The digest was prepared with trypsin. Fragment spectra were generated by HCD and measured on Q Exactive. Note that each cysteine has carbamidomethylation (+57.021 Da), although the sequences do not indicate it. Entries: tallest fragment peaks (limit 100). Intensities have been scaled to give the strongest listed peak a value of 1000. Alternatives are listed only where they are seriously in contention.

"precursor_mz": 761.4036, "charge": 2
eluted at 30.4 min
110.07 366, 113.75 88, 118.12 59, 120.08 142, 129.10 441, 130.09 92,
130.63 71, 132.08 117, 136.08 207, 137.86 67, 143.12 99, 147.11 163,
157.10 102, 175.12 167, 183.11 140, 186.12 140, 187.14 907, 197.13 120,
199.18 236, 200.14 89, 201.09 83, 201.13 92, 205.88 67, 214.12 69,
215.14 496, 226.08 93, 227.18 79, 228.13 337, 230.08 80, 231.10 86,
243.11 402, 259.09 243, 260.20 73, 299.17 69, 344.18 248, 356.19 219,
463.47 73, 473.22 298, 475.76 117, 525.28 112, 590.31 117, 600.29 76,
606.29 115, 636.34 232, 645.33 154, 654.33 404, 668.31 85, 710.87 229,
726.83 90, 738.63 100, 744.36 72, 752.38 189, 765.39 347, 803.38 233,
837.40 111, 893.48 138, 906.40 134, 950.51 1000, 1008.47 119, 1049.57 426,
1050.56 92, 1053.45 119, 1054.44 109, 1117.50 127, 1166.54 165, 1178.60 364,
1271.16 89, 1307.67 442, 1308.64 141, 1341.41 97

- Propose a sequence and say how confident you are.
  TLEEVGKEFNVTR 0.99

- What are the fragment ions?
  - imm. F, 120.08
- VG-CO internal, 129.10
- VG internal, 157.10
- y1, 175.12
- VT-H2O internal, 183.11
- GK internal, 186.12
- a2, 187.14
- b2-H2O, 197.13
- VT internal, 201.13
- NV internal, 214.12
- b2, 215.14
- EE-CO internal, 231.10
- EE internal, 259.09
- b3, 344.18
- b4, 473.22
- y8++, 475.76
- y9++, 525.28
- y5, 636.34
- y11-H2O++, 645.33
- y11++, 654.33
- y12++, 710.87
- precursor-H2O++, 752.38
- y6, 765.39
- y7, 893.48
- y8, 950.51
- y9, 1049.57
- y10, 1178.60
- y11, 1307.67

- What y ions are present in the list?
  y1, y5, y6, y7, y8, y9, y10, y11 and y12.

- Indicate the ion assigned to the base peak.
  m/z 950.51, ion y8, the last 8 residues (GKEFNVTR), charge 1+.

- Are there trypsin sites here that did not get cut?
  The number of missed sites is 1: after K7.

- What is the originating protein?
  RNA polymerase sigma factor SigA (rpoD, B0ME78, Anaerostipes caccae), residues 330 to 342.